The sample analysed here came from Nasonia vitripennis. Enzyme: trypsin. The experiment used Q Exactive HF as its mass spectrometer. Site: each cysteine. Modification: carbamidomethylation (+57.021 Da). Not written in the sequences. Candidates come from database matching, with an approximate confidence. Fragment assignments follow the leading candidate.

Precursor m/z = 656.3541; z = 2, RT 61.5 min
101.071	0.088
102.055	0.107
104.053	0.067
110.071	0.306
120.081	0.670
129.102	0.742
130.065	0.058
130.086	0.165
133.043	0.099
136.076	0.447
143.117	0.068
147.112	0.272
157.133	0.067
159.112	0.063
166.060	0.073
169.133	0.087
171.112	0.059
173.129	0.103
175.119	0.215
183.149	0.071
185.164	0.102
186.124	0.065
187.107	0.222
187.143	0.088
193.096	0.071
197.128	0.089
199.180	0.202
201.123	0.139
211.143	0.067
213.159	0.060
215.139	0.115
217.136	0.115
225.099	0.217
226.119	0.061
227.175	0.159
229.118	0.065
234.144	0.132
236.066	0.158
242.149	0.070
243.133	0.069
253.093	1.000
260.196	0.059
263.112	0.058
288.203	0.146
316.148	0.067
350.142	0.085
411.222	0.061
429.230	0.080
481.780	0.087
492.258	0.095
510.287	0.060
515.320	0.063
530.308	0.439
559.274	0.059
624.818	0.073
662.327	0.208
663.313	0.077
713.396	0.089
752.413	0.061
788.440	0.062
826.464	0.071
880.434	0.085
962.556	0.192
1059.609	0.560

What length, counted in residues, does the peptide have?
Its length is 11 residues.

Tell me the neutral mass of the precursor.
1310.694 Da, from (m/z − 1.00728) × 2.

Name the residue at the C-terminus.
Lysine, K.

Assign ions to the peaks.
mz,ion
147.112,y1+ +K
234.144,y2+ +S
510.287,y4+ +YL
752.413,y6+ +IE
962.556,y8+ +PL
481.780,y8++
1059.609,y9+ +P
530.308,y9++
253.093,b2+ +DH
350.142,b3+ +P
129.102,y1-H2O+
130.086,y1-NH3+
225.099,a2+
173.129,int LS-CO
183.149,int PL-CO
199.180,int LI-CO
201.123,int LS
211.143,int PL
215.139,int IE-CO
227.175,int LI
243.133,int IE
102.055,E immonium
110.071,H immonium
136.076,Y immonium

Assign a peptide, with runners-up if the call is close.
DHPPLIEYLSK (prob. 99%)

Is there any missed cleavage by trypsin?
None present.